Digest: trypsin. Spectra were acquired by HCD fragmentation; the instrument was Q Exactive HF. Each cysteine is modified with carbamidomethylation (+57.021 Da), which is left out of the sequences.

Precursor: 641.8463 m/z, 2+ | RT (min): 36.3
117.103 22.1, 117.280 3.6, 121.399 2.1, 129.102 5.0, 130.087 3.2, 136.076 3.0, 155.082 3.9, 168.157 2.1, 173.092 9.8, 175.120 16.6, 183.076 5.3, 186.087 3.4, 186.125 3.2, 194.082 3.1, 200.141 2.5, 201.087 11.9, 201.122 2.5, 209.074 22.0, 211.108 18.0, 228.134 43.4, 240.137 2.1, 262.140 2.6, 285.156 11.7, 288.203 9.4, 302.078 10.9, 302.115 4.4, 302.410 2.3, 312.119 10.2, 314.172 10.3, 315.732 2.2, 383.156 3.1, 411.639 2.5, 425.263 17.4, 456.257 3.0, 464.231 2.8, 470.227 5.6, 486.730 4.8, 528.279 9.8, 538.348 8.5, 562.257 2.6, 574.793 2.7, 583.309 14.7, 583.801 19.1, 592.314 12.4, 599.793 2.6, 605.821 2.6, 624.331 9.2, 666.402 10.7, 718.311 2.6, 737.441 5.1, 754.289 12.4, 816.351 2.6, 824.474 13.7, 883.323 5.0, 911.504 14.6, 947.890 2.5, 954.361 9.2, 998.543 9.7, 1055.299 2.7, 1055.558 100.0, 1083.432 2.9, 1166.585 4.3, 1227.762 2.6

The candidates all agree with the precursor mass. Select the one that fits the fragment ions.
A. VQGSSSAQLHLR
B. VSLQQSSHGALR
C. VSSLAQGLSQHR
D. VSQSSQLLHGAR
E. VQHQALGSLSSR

Pick A, VQGSSSAQLHLR.

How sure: 0.99
Identified fragments:
175.120: y1
186.087: internal QG
200.141: a2
211.108: b2-17
228.134: b2
285.156: b3
288.203: y2
425.263: y3
456.257: y8^2
528.279: y10^2
538.348: y4
583.309: y11-18^2
583.801: y11-17^2
592.314: y11^2
666.402: y5
737.441: y6
824.474: y7
911.504: y8
998.543: y9
1055.558: y10
1166.585: y11-17